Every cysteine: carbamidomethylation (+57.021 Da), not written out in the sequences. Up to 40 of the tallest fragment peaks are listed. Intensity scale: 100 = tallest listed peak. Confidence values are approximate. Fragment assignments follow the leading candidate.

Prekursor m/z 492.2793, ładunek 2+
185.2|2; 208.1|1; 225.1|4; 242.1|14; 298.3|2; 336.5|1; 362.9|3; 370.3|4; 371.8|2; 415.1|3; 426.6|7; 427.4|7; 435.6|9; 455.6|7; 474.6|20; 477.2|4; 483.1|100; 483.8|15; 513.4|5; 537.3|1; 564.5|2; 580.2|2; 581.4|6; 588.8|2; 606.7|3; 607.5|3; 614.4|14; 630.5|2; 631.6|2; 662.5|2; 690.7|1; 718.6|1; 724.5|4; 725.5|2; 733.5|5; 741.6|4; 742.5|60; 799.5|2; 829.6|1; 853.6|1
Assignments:
m/z 185.2: y1+
m/z 298.3: y2+
m/z 513.4: y4+
m/z 614.4: y5+
m/z 742.5: y6+
m/z 435.6: y7++
m/z 242.1: b2+
m/z 370.3: b3+
m/z 799.5: b7+
m/z 724.5: y6-H2O+
m/z 362.9: y6-H2O++
m/z 225.1: b2-NH3+
m/z 483.1: precursor-H2O++
Sequence: IQQTSQLR[Label:13C(6)15N(4)]
Estimated probability: 0.99
Other candidates: none close
Mass error: +0.5 ppm | Intensity explained: 68% | Backbone bonds with an ion: 6 of 7 | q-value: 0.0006 | From protein: Phosphoglucomutase (pgcA, Q99RE2) | Protein's organism: Staphylococcus aureus | Neutral mass: 982.544 Da | Residues the ladder does not order: S5-Q6

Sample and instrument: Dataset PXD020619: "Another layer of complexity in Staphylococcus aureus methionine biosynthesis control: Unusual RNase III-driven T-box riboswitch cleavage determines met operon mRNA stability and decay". This sample is of Staphylococcus aureus subsp. aureus str. Newman origin. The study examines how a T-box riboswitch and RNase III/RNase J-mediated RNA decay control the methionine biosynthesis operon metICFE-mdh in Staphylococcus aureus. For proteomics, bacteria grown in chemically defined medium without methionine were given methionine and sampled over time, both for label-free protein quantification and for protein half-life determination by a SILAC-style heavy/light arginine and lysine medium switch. Glass-bead lysis, TCEP reduction, iodoacetamide alkylation, tryptic in-solution digest, C18 ZipTip desalting; nanoLC (20 cm C18, 180 min acetonitrile gradient) on Orbitrap Elite/Velos Pro, full scan at 60,000 resolution, top-20 CID MS/MS in ion trap. Sample details: strain: Newman; material: cells; medium: chemically defined medium without methionine; treatment: methionine addition after methionine deprivation; dose: 10 mM methionine. The proteins underwent trypsin digestion. Fragment m/z values are accurate only to about 0.5.